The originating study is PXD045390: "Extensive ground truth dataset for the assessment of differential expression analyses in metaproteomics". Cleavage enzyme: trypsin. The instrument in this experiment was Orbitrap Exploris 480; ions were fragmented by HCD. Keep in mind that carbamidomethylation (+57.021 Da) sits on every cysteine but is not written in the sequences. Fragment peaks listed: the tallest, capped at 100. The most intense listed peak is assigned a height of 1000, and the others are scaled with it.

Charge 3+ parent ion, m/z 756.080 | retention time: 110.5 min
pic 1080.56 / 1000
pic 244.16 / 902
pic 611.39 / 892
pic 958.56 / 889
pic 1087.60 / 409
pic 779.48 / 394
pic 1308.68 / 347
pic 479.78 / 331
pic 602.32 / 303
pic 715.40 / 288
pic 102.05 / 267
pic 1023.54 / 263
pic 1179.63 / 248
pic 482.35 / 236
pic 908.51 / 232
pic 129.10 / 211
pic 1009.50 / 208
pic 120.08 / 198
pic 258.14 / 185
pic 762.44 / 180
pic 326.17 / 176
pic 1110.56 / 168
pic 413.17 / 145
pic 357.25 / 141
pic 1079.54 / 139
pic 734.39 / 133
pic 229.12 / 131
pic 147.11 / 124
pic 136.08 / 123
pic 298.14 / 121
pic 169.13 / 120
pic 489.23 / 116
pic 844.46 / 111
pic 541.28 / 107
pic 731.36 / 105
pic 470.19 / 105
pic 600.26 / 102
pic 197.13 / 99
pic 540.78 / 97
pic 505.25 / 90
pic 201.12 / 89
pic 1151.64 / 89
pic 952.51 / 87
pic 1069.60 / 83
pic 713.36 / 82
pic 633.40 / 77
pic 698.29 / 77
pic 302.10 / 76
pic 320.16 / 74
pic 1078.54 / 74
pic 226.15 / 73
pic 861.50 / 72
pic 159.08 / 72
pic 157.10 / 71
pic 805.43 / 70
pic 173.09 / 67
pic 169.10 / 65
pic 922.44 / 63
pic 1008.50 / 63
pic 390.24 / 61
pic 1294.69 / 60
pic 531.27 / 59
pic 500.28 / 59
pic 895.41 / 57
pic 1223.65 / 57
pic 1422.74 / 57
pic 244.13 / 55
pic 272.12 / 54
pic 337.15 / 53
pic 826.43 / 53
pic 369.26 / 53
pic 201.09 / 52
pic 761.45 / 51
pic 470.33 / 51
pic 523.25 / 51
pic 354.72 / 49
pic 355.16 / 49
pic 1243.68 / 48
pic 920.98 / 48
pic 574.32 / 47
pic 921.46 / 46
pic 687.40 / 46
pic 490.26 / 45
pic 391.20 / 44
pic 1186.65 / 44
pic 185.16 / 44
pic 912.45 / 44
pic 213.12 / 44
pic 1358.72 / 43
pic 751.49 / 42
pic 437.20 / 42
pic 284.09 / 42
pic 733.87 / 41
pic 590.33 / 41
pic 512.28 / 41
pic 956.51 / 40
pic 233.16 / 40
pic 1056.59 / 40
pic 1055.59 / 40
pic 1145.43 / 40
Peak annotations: {"147.11": "y1 +K", "244.16": "y2 +P", "357.25": "y3 +I", "470.33": "y4 +L", "633.40": "y5 +Y", "762.44": "y6 +E", "861.50": "y7 +V", "958.56": "y8 +P", "479.78": "y8 2+", "1087.60": "y9 +E", "1358.72": "y12 +DGV", "369.26": "b3 +RVI", "482.35": "b4 +I", "611.39": "b5 +E", "354.72": "b6 2+ +P", "779.48": "b7 +A", "390.24": "b7 2+", "908.51": "b8 +E", "1023.54": "b9 +D", "512.28": "b9 2+", "1080.56": "b10 +G", "540.78": "b10 2+", "1179.63": "b11 +V", "590.33": "b11 2+", "1308.68": "b12 +E", "129.10": "y1-H2O", "226.15": "y2-H2O", "1069.60": "y9-H2O", "120.08": "b2-NH3 2+", "233.16": "b4-NH3 2+", "1151.64": "a11", "157.10": "int GV", "169.10": "int PA", "169.13": "int PV-CO", "173.09": "int AE-CO", "197.13": "int PV", "201.09": "int AE", "201.12": "int VE-CO", "229.12": "int VE", "272.12": "int DGV", "284.09": "int EDG-H2O", "298.14": "int EPA", "302.10": "int EDG", "326.17": "int VEP", "413.17": "int PAED", "470.19": "int PAEDG", "489.23": "int PVEY", "602.32": "int PVEYL", "715.40": "int PVEYLI", "102.05": "Imm-E", "136.08": "Imm-Y"}
Candidates:
1. RVIIEPAEDGVEPVEYLIPK 0.99
Mods: none | Elemental formula: C104H168N24O32 | Residues whose order the peaks leave open: R1-I3
Further peaks fit a co-eluting peptide: TGVVAGVYVQAISAFAPHPNAAK (3+), giving b2 159.08, b3 258.14, y5 500.28, y7 734.39, y8 805.43, y11 1110.56, y12 1223.65, y13 1294.69, y14 1422.74